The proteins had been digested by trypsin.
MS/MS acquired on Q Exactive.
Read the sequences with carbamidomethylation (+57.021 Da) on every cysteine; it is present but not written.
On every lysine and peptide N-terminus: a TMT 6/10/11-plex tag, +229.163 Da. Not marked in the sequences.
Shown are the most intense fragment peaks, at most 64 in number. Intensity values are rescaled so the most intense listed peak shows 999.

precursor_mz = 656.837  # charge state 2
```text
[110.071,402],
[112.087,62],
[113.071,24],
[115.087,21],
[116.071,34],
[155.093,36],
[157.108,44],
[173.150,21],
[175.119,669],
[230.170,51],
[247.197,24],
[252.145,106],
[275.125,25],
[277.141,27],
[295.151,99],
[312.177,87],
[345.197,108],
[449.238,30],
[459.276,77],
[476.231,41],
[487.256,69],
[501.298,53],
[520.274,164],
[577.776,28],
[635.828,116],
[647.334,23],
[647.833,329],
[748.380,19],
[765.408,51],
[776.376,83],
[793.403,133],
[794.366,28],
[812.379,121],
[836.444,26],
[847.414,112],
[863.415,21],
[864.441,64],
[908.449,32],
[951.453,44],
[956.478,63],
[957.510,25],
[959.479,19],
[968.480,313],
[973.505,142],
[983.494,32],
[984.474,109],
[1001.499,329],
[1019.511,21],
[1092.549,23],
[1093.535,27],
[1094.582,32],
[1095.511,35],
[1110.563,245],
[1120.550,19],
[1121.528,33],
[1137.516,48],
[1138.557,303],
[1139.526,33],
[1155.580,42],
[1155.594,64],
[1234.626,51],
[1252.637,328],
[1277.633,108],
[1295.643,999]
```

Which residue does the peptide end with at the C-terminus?
Residue: arginine (R).

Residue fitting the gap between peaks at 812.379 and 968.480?
A difference of 156.101 is observed; it matches arginine (R), residue mass 156.101.

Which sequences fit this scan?
DRYEAHHR
Certainty: 99%
Other possibilities: n/a

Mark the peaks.
175.12 y1
312.18 y2
449.24 y3
520.27 y4
812.38 y6
968.48 y7
345.20 b1
501.30 b2
793.40 b4
864.44 b5
1001.50 b6
1138.56 b7
157.11 y1-H2O
295.15 y2-NH3
794.37 y6-H2O
951.45 y7-NH3
476.23 y7-NH3^2
647.33 b3-NH3
776.38 b4-NH3
847.41 b5-NH3
983.49 b6-H2O
984.47 b6-NH3
1120.55 b7-H2O
1121.53 b7-NH3
765.41 a4
836.44 a5
973.51 a6
1110.56 a7
647.83 precursor-H2O^2
275.13 int HH
110.07 H immonium
112.09 R-NH3 immonium
230.17 cleaved tag